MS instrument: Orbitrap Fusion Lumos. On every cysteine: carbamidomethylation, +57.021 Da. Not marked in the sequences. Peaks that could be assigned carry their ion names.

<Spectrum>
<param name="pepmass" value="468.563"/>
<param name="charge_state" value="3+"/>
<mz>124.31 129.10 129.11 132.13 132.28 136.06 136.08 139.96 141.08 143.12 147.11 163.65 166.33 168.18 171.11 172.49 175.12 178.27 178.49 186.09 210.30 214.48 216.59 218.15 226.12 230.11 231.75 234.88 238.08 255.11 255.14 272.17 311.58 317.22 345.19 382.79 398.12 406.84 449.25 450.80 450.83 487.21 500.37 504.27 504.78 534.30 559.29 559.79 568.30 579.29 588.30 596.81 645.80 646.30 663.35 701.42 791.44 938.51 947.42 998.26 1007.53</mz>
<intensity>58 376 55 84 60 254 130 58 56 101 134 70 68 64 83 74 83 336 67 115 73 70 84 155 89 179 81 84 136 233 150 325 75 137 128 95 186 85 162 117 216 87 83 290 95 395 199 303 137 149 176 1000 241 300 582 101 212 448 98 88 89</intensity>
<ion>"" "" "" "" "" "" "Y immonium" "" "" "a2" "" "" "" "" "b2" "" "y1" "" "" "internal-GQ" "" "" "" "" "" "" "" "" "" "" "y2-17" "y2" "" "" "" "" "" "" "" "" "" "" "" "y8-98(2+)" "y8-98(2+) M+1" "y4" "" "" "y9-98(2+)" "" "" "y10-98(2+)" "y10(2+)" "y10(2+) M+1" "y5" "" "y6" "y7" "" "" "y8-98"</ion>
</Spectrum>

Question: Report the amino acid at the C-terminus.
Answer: That is arginine (R).

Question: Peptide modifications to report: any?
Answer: Yes, modified as follows: phosphorylation on S4.

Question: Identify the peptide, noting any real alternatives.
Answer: LGQS[Phospho]FKEYVPR (0.99)

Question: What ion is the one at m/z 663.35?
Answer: The peak at m/z 663.35 is assigned to y5, which represents the last 5 residues (EYVPR), charge 1+.

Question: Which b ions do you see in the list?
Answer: b2.